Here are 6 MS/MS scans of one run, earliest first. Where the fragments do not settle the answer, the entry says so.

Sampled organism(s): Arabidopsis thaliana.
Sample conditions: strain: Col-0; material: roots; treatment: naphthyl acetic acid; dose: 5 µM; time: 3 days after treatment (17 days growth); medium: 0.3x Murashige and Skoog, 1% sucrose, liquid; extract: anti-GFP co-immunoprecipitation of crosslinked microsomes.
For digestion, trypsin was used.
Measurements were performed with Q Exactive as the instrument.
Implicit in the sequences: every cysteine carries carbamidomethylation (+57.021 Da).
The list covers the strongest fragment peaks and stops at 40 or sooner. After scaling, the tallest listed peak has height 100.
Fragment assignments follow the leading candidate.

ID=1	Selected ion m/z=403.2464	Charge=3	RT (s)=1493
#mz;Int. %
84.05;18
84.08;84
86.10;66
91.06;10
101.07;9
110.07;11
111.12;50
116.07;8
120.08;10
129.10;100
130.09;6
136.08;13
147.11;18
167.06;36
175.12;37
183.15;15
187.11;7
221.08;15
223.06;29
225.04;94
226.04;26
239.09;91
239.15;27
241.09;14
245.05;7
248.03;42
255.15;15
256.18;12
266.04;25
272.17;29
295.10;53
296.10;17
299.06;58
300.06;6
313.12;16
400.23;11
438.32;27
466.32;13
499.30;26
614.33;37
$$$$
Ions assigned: [(175.12, "y1"), (272.17, "y2"), (400.23, "y3"), (499.30, "y4"), (614.33, "y5"), (256.18, "b2"), (466.32, "b4"), (255.15, "y2-NH3"), (239.15, "b2-NH3"), (120.08, "b2-NH3^2"), (438.32, "a4"), (84.05, "imm. Q-NH3"), (84.08, "imm. K-NH3"), (86.10, "imm. L/I"), (101.07, "imm. Q")]
Peptide: VRPIKDVQPR 99%

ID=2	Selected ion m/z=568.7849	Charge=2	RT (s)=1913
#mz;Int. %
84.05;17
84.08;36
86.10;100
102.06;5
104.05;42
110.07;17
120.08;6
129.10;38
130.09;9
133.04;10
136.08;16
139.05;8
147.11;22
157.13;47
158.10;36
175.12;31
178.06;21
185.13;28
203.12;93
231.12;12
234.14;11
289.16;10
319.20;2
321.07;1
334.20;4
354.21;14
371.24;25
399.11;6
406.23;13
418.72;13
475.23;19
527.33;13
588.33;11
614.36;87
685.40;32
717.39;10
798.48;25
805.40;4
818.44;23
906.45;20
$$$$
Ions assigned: no ion series assigned
Peptide: unidentified

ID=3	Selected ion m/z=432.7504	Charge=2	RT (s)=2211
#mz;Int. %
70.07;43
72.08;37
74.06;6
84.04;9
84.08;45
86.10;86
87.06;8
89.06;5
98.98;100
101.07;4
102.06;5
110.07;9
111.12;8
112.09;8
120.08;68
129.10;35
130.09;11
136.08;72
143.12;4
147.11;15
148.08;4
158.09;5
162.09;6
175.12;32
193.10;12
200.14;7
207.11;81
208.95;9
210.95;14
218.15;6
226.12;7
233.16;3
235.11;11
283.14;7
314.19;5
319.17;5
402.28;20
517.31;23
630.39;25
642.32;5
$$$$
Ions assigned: [(175.12, "y1"), (402.28, "y3"), (517.31, "y4"), (158.09, "y1-NH3"), (74.06, "a1"), (72.08, "imm. V"), (84.08, "imm. K-NH3"), (112.09, "imm. R-NH3"), (120.08, "imm. F")]
Peptide: TVFDVKR 40%

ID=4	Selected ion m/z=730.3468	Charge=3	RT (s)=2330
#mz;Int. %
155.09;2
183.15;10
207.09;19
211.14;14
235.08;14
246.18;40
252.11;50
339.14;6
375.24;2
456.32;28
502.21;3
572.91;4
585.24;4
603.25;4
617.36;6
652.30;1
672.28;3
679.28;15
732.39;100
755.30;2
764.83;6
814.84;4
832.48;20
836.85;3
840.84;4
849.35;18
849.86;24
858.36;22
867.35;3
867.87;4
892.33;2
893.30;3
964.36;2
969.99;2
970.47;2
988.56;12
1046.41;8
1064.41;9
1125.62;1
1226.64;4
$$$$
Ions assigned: no ion series assigned
Peptide: not identified

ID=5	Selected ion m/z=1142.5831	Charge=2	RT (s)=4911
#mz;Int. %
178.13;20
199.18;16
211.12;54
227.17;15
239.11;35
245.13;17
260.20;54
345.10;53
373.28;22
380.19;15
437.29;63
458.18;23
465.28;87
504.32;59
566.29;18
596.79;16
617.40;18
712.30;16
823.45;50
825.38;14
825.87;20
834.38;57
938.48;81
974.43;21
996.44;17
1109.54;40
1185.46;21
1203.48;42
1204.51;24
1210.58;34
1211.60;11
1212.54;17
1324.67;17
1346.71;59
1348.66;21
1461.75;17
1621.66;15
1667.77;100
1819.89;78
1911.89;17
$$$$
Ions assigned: no ion series assigned
Peptide: not identified

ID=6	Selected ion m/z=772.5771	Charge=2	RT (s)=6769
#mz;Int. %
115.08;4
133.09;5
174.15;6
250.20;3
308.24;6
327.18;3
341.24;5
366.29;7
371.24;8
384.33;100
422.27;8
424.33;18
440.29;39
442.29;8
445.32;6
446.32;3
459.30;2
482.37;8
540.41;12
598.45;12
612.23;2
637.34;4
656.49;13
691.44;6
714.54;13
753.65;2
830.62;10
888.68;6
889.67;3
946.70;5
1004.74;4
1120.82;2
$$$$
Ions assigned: no ion series assigned
Peptide: not identified